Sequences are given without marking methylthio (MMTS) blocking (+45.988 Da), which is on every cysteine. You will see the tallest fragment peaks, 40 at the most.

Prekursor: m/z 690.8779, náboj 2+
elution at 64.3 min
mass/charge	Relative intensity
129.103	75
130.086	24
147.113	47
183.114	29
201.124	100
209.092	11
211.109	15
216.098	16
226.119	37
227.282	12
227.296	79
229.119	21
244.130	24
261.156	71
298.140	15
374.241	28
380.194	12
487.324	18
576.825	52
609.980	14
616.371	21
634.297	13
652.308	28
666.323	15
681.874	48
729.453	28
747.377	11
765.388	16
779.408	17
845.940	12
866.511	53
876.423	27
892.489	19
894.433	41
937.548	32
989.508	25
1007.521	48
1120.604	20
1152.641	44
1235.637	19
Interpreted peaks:
m/z 201.124: a2
m/z 129.103: y1-H2O
m/z 261.156: y2
m/z 866.511: y7
m/z 576.825: y10 2+
m/z 1007.521: b9
m/z 681.874: precursor-H2O 2+
m/z 147.113: y1
m/z 1152.641: y10
m/z 894.433: b8
m/z 937.548: y8
m/z 652.308: b6
m/z 374.241: y3
m/z 729.453: y6
m/z 876.423: b8-H2O
m/z 989.508: b9-H2O
m/z 130.086: y1-NH3
m/z 244.130: y2-NH3
m/z 229.119: b2
m/z 616.371: y5
m/z 1120.604: b10
m/z 487.324: y4
m/z 765.388: b7
m/z 216.098: int(SQ)
m/z 298.140: b3-H2O
m/z 211.109: b2-H2O
m/z 634.297: b6-H2O
m/z 380.194: int(HLE)
m/z 747.377: b7-H2O
Possible peptides:
1) EVSQAHLELLNK | 0.99
Molecular formula: C60H101N17O20 | Monoisotopic mass: 1379.7409 Da | Share of listed intensity explained: 79% | Bond coverage: 9 of 11 | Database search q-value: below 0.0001 | From protein: Beclin-1-like protein (ATG6, Q9M367) | Organism: Arabidopsis thaliana | Measured neutral mass: 1379.741 Da | Specificity: one end was not made by the enzyme | Order not shown by the fragments: E1-V2, S3-Q4

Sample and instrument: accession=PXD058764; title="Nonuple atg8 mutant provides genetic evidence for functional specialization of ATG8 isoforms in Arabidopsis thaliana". This sample is of Arabidopsis thaliana origin. Conditions of this sample: strain: Col-0; material: seedlings, 7-day-old; extract: streptavidin pull-down of biotinylated proteins, on-bead trypsin digest. Proteins were subjected to digestion with trypsin. Which instrument and fragmentation? Orbitrap Exploris 480 and HCD.